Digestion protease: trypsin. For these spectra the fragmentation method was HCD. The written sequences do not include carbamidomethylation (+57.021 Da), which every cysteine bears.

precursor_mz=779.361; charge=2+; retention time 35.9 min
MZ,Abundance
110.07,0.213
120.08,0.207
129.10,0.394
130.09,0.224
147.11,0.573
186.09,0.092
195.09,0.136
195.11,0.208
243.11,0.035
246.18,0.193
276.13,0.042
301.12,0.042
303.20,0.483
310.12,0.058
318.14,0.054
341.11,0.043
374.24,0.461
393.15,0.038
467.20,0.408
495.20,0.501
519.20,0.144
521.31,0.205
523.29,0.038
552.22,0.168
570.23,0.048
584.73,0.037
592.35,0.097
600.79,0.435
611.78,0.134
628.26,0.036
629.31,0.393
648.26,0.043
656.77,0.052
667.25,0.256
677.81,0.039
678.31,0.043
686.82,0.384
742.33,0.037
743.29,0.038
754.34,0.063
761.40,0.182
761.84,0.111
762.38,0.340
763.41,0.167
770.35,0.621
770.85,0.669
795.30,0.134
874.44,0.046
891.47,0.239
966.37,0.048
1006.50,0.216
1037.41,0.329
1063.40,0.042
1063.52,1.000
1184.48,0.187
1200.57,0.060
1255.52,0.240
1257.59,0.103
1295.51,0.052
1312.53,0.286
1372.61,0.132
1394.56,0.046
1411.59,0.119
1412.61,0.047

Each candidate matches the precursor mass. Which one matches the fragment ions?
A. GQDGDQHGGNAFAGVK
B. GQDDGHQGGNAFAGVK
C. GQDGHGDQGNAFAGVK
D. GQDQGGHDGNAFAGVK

C; GQDGHGDQGNAFAGVK. The number of matched b and y ions is 25 for A, 23 for B, 29 for C and 23 for D.

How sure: 99%
Fragment matches: 110.07 -> immonium H; 120.08 -> immonium F; 129.10 -> y1-H2O; 130.09 -> y1-NH3; 147.11 -> y1; 186.09 -> b2; 195.09 -> int(GH); 243.11 -> int(GNA); 246.18 -> y2; 276.13 -> int(FAG); 301.12 -> b3; 303.20 -> y3; 310.12 -> int(DGH); 341.11 -> b4-NH3; 374.24 -> y4; 467.20 -> a5; 495.20 -> b5; 519.20 -> b11++; 521.31 -> y5; 552.22 -> b6; 592.35 -> y6; 600.79 -> y12++; 628.26 -> b13++; 629.31 -> y13++; 648.26 -> b14-NH3++; 656.77 -> b14++; 667.25 -> b7; 677.81 -> y14-H2O++; 678.31 -> y14-NH3++; 686.82 -> y14++; 742.33 -> y15-NH3++; 763.41 -> y8; 770.35 -> parent-H2O++; 770.85 -> parent-NH3++; 795.30 -> b8; 874.44 -> y9-NH3; 891.47 -> y9; 966.37 -> b10; 1006.50 -> y10; 1037.41 -> b11; 1063.52 -> y11; 1184.48 -> b12; 1200.57 -> y12; 1255.52 -> b13; 1257.59 -> y13; 1295.51 -> b14-NH3; 1312.53 -> b14